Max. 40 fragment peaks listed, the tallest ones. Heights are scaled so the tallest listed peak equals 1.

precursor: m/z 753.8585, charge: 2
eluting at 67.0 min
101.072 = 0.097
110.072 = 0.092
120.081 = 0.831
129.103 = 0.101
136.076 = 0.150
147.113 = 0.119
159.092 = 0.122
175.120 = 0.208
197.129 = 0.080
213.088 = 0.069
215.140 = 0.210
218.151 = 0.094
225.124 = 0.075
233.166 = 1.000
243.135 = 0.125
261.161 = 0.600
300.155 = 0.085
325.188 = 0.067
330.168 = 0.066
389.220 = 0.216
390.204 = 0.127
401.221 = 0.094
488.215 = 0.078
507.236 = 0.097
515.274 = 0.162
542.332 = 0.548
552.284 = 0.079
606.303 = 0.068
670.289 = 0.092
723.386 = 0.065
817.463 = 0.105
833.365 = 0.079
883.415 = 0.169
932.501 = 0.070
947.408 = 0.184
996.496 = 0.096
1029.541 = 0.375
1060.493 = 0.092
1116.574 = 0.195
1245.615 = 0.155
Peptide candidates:
- EIGFINYYGM(ox)QR	0.99
Mods: oxidation on M10
Calculated monoisotopic mass: 1505.6973 Da
Precursor error: +3.4 ppm
Bonds covered: 7 of 11
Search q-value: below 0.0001
Source protein: Pseudouridylate synthase 7 homolog (PUS7, Q96PZ0)
Location: 368-379
Protein's organism: Homo sapiens
Observed mass: 1505.702 Da
Ions assigned:
101.072 = 0.097 [imm(Q)]
110.072 = 0.092 [?]
120.081 = 0.831 [imm(F)]
129.103 = 0.101 [?]
136.076 = 0.150 [imm(Y)]
147.113 = 0.119 [?]
159.092 = 0.122 [?]
175.120 = 0.208 [y1]
197.129 = 0.080 [?]
213.088 = 0.069 [?]
215.140 = 0.210 [a2]
218.151 = 0.094 [?]
225.124 = 0.075 [b2-H2O]
233.166 = 1.000 [?]
243.135 = 0.125 [b2]
261.161 = 0.600 [?]
300.155 = 0.085 [b3]
325.188 = 0.067 [?]
330.168 = 0.066 [?]
389.220 = 0.216 [?]
390.204 = 0.127 [?]
401.221 = 0.094 [?]
488.215 = 0.078 [?]
507.236 = 0.097 [y4]
515.274 = 0.162 [?]
542.332 = 0.548 [?]
552.284 = 0.079 [?]
606.303 = 0.068 [y5-CH4SO]
670.289 = 0.092 [?]
723.386 = 0.065 [?]
817.463 = 0.105 [?]
833.365 = 0.079 [y6]
883.415 = 0.169 [?]
932.501 = 0.070 [?]
947.408 = 0.184 [y7]
996.496 = 0.096 [y8-CH4SO]
1029.541 = 0.375 [?]
1060.493 = 0.092 [y8]
1116.574 = 0.195 [?]
1245.615 = 0.155 [?]

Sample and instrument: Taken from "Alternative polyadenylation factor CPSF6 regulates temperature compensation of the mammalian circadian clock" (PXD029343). Organism of origin: Homo sapiens. Sample conditions: strain: U-2 OS; material: cells. For digestion, trypsin was used. Fragment spectra were generated by HCD and measured on Q Exactive HF.